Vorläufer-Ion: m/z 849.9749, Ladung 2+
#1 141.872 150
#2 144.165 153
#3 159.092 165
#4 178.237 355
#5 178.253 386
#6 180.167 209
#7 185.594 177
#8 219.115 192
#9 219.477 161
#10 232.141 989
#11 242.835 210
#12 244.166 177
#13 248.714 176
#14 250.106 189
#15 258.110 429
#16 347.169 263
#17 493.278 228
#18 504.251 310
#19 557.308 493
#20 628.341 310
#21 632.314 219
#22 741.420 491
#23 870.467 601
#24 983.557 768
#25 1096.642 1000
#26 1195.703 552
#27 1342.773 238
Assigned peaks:
232.141 y2
347.169 y3
557.308 y5
628.341 y6
741.420 y7
870.467 y8
983.557 y9
1096.642 y10
1195.703 y11
1342.773 y12
504.251 b5
219.115 int(AF)
258.110 int(GEA)
Call: VGEAFVLIELAPLN[Deamidated]GR
Confidence: confident
Modified residues: deamidation on N14 | Formula: C78H127N19O23 | Theoretical neutral mass: 1697.9352 Da | Bonds covered: 10 of 15 | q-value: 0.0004 | From protein: Adenine phosphoribosyltransferase (aprt-1, P91455) | Residues: 153-168 | Species: Caenorhabditis elegans

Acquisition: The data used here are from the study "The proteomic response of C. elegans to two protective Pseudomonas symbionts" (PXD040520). Organism of origin: Caenorhabditis elegans. Experimental condition: material: whole body; genotype: wild type; treatment: Pseudomonas lurida MYb11; time: 12 h post L4 (young adult); medium: peptone-free medium plates. Protease: trypsin. Note that the data were acquired on Orbitrap Fusion Lumos with HCD fragmentation.